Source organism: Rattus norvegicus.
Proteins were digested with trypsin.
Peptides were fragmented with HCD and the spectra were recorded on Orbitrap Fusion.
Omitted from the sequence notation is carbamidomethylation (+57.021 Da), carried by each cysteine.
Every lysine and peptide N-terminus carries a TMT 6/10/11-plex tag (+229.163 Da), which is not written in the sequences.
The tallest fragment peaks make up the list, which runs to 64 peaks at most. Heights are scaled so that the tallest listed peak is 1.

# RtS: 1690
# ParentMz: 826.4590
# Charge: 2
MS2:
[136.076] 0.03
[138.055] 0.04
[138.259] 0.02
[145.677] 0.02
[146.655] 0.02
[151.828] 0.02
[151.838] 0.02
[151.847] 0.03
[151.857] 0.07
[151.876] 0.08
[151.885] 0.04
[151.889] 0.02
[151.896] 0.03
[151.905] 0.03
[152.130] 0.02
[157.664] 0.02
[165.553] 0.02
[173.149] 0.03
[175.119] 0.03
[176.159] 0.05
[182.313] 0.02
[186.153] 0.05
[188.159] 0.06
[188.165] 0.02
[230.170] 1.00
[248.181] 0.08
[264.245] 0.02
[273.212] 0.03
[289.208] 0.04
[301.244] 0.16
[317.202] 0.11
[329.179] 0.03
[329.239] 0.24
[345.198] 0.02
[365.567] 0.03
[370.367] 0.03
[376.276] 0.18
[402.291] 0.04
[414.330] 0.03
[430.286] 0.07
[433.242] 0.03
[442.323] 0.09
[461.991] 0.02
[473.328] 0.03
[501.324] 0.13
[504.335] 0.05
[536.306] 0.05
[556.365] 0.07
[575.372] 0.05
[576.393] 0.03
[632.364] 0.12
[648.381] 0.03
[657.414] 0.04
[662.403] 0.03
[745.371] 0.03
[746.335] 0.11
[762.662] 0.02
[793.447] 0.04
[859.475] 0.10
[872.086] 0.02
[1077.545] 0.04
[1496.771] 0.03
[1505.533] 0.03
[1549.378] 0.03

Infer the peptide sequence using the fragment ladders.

The precursor, m/z 826.4590 with charge state 2+, has neutral mass 1650.903 Da.

Series: y; read from: C-terminus; start: water plus a proton (19.018):
y1 376.276: +357.258 = K(+229.16)
y2 504.335: +128.059 = Q
y3 575.372: +71.037 = A
y4 662.403: +87.031 = S
y5 793.447: +131.044 = M
What is left from the last y ion to MH+: 858.46 = a stretch that the mass alone does not identify

We read the b series from the N-terminus, starting from a proton (1.007):
b1 329.239: +328.232 = V with the terminal +229.16
b2 442.323: +113.084 = L/I
b3 556.365: +114.042 = N
b4 657.414: +101.049 = T
b6 859.475: +202.061 = a gap, perhaps A + M, or D + S
b8 1077.545: +218.070 = a gap, perhaps A + M(+15.99), or M + S
Subtracting water and the last b ion from MH+: 556.36 = a stretch that the mass alone does not identify

Combined: VLNT[gap 202.061]MSAQK. These steps give only the mass of each gap. Read L as L or I.

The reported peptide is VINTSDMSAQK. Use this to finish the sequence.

202.061 Da is SD, whose residues add up to 202.059.
Calculated mass 1650.902 Da; observed 1650.903 Da.

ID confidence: very strong, 99%
Assignments:
| m/z | ion |
|---|---|
| 230.170 | intact tag |
| 301.244 | a1 |
| 329.239 | b1 |
| 376.276 | y1 |
| 414.330 | a2 |
| 442.323 | b2 |
| 504.335 | y2 |
| 556.365 | b3 |
| 575.372 | y3 |
| 657.414 | b4 |
| 662.403 | y4 |
| 793.447 | y5 |
| 859.475 | b6 |
| 1077.545 | b8 |